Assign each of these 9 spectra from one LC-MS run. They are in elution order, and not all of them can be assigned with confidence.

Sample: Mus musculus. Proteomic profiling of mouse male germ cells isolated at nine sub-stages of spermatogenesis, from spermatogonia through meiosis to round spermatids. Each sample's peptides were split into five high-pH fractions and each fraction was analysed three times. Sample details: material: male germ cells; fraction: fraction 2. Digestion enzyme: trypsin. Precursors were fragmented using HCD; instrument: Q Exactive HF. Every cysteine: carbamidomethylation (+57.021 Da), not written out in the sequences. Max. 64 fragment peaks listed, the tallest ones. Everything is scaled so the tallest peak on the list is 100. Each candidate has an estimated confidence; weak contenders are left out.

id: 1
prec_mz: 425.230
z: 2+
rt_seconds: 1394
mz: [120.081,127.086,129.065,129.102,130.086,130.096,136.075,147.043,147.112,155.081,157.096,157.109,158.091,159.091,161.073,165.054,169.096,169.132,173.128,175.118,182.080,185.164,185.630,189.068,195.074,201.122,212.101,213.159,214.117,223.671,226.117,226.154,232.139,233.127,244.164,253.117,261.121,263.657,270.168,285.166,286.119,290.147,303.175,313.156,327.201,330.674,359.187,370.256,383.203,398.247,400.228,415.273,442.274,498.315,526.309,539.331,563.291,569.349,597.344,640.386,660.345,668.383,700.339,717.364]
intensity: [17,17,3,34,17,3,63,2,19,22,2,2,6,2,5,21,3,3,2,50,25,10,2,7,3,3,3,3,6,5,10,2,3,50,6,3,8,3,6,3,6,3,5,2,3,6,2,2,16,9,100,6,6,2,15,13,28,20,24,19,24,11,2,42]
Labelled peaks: 182.080 = y1, 253.117 = y2, 285.166 = b2, 398.247 = b3, 526.309 = b4, 263.657 = b4++, 597.344 = b5, 668.383 = b6, 370.256 = a3, 498.315 = a4, 569.349 = a5, 640.386 = a6, 136.075 = imm(Y)
First choice: RQIQAAY, weak, 40%; anything else, weak, 60%

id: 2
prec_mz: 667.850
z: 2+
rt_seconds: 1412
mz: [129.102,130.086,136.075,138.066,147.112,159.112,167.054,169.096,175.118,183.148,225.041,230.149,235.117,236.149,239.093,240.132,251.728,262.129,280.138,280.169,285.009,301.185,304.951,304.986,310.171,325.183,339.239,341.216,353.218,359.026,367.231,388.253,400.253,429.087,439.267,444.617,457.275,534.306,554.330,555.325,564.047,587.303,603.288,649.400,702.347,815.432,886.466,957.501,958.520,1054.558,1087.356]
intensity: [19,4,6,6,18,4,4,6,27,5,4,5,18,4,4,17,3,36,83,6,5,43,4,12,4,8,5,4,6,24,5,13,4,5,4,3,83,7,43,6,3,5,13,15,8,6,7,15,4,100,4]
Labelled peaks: 175.118 = y1, 702.347 = y8, 815.432 = y9, 886.466 = y10, 957.501 = y11, 1054.558 = y12, 280.138 = b3, 587.303 = y13-H2O++, 262.129 = b3-H2O, 169.096 = internal PA, 235.117 = internal HP, 240.132 = internal PAA, 353.218 = internal PAAI
First choice: AAHPAAIVAAGGGDR as its M+1 isotope, very strong, 99%
Calculated mass: 1332.6898 Da
Organism: Mus musculus
Stretches of unproven order: A1-H3, V8-D14

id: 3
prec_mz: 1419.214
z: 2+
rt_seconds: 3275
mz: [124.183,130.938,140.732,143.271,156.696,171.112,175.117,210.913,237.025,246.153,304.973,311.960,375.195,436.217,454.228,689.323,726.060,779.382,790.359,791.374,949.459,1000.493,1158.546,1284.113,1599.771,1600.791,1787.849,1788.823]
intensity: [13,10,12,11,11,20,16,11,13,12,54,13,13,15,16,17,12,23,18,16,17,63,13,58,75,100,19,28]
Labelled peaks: 175.117 = y1, 246.153 = y2, 375.195 = y3, 790.359 = y7, 1000.493 = y9, 1599.771 = y16, 1787.849 = y18, 171.112 = b2, 454.228 = internal PTGPT
First choice: VAVPTGPTPLDSTPPGGGPHPLTGQEEAR as its M+2 isotope, strong, 90%
Calculated mass: 2834.4199 Da
Organism: Mus musculus
Stretches of unproven order: V1-A2, V3-D11, S12-T13, P14-H20, P21-L22, T23-E26

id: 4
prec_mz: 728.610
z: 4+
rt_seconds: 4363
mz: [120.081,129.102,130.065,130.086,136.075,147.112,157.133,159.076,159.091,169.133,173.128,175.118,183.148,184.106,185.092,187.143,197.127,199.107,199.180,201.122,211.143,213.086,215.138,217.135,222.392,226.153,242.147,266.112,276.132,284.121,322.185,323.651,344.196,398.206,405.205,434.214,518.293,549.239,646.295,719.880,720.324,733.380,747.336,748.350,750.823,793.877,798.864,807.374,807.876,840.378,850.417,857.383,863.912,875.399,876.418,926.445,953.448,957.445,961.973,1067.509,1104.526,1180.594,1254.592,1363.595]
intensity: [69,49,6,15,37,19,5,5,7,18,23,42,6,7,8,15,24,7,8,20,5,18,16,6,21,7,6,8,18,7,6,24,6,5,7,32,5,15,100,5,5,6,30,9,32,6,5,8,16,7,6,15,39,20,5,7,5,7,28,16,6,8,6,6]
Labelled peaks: 175.118 = y1, 434.214 = y3, 549.239 = y4, 646.295 = y5, 323.651 = y5++, 747.336 = y6, 875.399 = y7, 226.153 = b2, 957.445 = b9, 1104.526 = b10, 1363.595 = b13, 750.823 = b14++, 807.374 = b15++, 863.912 = b16++, 961.973 = b18++, 857.383 = y7-H2O, 798.864 = b15-NH3++, 953.448 = b18-NH3++, 169.133 = internal PV-CO, 173.128 = internal SL-CO, 183.148 = internal LP-CO, 185.092 = internal PD-CO, 187.143 = internal LT-CO, 197.127 = internal PV, 199.107 = internal TP, 201.122 = internal SL, 211.143 = internal LP, 213.086 = internal PD, 215.138 = internal LT, 242.147 = internal IQ, 120.081 = imm(F), 807.876 = b15++ M+1
First choice: KPESLTADDFSN(deam)GHILPVIQTPDMQR as its M+1 isotope, strong, 90%
Calculated mass: 2909.4229 Da
Organism: Mus musculus
Stretches of unproven order: K1-P2, E3-D9, S11-G13, P17-V18, M24-Q25

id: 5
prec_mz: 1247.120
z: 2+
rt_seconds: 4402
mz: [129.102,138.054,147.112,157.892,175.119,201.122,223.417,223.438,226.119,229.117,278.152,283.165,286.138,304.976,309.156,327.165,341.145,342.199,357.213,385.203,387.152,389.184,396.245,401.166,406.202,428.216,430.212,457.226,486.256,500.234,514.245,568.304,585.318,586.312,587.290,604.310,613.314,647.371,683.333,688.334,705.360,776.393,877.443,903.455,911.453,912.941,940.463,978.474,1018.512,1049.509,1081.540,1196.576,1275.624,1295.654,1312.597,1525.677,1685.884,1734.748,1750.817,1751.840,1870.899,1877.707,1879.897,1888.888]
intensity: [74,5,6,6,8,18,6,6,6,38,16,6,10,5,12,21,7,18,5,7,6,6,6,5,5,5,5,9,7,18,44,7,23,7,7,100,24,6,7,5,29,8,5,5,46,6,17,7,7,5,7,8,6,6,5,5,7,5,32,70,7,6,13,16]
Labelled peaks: 147.112 = y1, 278.152 = y2, 406.202 = y3, 604.310 = y5, 705.360 = y6, 776.393 = y7, 877.443 = y8, 978.474 = y9, 1049.509 = y10, 1196.576 = y11, 1750.817 = y16, 229.117 = b2, 342.199 = b3, 457.226 = b4, 514.245 = b5, 613.314 = b6, 1081.540 = b10, 1295.654 = b12, 129.102 = y1-H2O, 389.184 = y3-NH3, 586.312 = y5-H2O, 587.290 = y5-NH3, 688.334 = y6-NH3, 1870.899 = b18-NH3, 201.122 = a2, 486.256 = a5, 585.318 = a6, 226.119 = internal PQ, 286.138 = internal LN(deam)G, 309.156 = internal PTQ-H2O, 327.165 = internal PTQ, 341.145 = internal PQD, 385.203 = internal LN(deam)GV
First choice: DLLN(deam)GVKPQDVDFATTATPTQMK as its M+2 isotope, strong, 90%
Calculated mass: 2490.2312 Da
Organism: Mus musculus
Stretches of unproven order: D1-L2, P8-D10, V11-D12, P19-T20

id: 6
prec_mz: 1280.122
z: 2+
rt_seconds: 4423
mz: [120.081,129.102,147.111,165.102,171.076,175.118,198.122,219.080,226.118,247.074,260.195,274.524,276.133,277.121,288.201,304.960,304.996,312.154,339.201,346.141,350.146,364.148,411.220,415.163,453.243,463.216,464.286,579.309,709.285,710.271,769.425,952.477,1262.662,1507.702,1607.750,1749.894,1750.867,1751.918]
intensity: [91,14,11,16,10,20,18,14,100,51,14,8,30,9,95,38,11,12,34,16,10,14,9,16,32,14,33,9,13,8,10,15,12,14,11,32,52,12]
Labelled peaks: 147.111 = y1, 260.195 = y2, 464.286 = y4, 579.309 = y5, 952.477 = y9, 769.425 = y14++, 1749.894 = y16, 247.074 = b2, 346.141 = b3, 709.285 = b6, 129.102 = y1-H2O, 415.163 = b4-H2O, 219.080 = a2, 312.154 = internal VPD, 350.146 = internal PDH, 364.148 = internal SFE, 463.216 = internal VSFE, 120.081 = imm(F)
First choice: DMVSFEVPDHHVLVTASNDGFIK as its M+2 isotope, strong, 90%
Calculated mass: 2556.2319 Da
Organism: Mus musculus
Stretches of unproven order: D1-M2, S4-E6, P8-D9, H10-V14, T15-N18, G20-F21

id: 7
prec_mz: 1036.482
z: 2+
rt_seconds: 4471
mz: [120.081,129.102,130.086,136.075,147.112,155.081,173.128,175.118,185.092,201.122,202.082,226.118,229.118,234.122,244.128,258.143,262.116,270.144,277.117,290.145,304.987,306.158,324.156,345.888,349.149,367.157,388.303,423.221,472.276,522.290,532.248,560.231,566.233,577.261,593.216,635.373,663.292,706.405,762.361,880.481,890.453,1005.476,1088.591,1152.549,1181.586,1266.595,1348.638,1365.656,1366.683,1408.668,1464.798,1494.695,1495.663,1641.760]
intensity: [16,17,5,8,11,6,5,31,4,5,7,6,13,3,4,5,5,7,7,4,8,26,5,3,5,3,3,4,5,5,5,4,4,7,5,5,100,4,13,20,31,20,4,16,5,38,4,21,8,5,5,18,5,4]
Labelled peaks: 175.118 = y1, 306.158 = y2, 566.233 = y4, 663.292 = y5, 762.361 = y6, 890.453 = y7, 1005.476 = y8, 1152.549 = y9, 1266.595 = y10, 1365.656 = y11, 1494.695 = y12, 1641.760 = y13, 229.118 = b2, 577.261 = b5, 1408.668 = b12, 1348.638 = y11-NH3, 560.231 = b5-NH3, 201.122 = a2, 202.082 = internal SN, 234.122 = internal NF-CO, 244.128 = internal DK, 262.116 = internal NF, 277.117 = internal FE, 349.149 = internal SNF, 120.081 = imm(F)
First choice: LDSNFEVNFDKVPMEMR as its M+1 isotope, very strong, 99%
Calculated mass: 2069.9550 Da
Organism: Mus musculus
Stretches of unproven order: L1-D2, S3-N4, M14-E15

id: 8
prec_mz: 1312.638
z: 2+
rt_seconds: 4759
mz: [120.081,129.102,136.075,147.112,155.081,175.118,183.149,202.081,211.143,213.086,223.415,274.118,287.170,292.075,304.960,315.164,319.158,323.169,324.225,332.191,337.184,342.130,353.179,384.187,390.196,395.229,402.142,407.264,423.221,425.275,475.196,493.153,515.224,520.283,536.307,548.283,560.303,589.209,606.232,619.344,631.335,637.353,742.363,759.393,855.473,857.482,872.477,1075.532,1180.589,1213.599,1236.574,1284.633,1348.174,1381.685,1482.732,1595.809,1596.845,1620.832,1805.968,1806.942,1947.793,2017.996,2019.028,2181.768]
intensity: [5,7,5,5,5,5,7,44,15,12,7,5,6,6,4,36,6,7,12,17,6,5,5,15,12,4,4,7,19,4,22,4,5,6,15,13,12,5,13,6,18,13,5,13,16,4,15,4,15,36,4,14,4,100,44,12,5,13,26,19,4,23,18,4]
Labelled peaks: 147.112 = y1, 319.158 = y3, 390.196 = y4, 560.303 = y6, 631.335 = y7, 759.393 = y8, 872.477 = y9, 1213.599 = y12, 1284.633 = y13, 1381.685 = y14, 1482.732 = y15, 1595.809 = y16, 202.081 = b2, 315.164 = b3, 475.196 = b4, 606.232 = b5, 129.102 = y1-H2O, 742.363 = y8-NH3, 589.209 = b5-NH3, 287.170 = a3, 183.149 = internal PL-CO, 211.143 = internal PL, 213.086 = internal PD, 274.118 = internal IC, 292.075 = internal CM, 324.225 = internal PLL, 423.221 = internal PDPL, 425.275 = internal PLLT, 536.307 = internal PDPLL, 637.353 = internal PDPLLT
First choice: SNICMPDPLLTPAPEDIQAGLAGDK as its M+1 isotope, very strong, 99%
Calculated mass: 2622.2669 Da
Organism: Mus musculus
Stretches of unproven order: S1-N2, P6-L9, P14-D16, G20-L21, G23-D24

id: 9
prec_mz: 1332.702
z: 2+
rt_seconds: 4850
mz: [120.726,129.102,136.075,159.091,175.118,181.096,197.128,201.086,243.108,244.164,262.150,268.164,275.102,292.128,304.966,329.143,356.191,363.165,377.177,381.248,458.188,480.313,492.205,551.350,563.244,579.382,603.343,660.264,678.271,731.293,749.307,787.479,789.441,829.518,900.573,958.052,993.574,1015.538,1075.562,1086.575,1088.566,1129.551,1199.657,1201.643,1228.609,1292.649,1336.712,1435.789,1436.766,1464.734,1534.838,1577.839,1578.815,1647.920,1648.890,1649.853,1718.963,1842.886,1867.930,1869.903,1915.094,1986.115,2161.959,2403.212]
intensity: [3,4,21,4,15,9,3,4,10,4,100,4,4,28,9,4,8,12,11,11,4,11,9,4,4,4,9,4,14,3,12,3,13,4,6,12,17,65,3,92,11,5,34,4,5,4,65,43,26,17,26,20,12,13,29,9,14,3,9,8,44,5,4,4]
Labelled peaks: 175.118 = y1, 262.150 = y2, 377.177 = y3, 603.343 = y5, 789.441 = y7, 1015.538 = y9, 1086.575 = y10, 1199.657 = y11, 1336.712 = y12, 1435.789 = y13, 1534.838 = y14, 1647.920 = y15, 1718.963 = y16, 1915.094 = y18, 958.052 = y18++, 1986.115 = y19, 993.574 = y19++, 292.128 = b2, 363.165 = b3, 492.205 = b4, 563.244 = b5, 678.271 = b6, 749.307 = b7, 1129.551 = b11, 1228.609 = b12, 1464.734 = b14, 1577.839 = b15, 1648.890 = b16, 1201.643 = b23++, 275.102 = b2-NH3, 660.264 = b6-H2O, 731.293 = b7-H2O, 197.128 = internal PV, 201.086 = internal AE, 268.164 = internal APV, 329.143 = internal QAE, 381.248 = internal PVAL, 480.313 = internal PVALV, 579.382 = internal PVALVV, 136.075 = imm(Y)
First choice: YQAEADAPVALVVHIAPESVLIDSR as its M+1 isotope, very strong, 99%
Calculated mass: 2662.3966 Da
Organism: Mus musculus
Stretches of unproven order: Y1-Q2, P8-V9, P17-E18, S19-V20